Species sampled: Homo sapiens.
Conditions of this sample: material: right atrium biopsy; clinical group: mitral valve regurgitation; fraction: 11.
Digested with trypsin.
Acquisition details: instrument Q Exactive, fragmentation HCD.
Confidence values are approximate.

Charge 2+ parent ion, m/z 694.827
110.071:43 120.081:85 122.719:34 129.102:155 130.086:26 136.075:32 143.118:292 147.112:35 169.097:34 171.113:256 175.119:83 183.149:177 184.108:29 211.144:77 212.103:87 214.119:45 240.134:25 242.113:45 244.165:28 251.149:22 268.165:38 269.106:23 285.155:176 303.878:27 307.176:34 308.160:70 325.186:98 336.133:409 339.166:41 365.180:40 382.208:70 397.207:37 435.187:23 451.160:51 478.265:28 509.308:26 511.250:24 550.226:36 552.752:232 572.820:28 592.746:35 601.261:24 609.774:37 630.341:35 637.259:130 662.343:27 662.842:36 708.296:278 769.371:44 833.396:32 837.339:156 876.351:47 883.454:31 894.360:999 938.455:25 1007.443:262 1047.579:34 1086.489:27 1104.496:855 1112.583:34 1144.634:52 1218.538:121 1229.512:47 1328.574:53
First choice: unassigned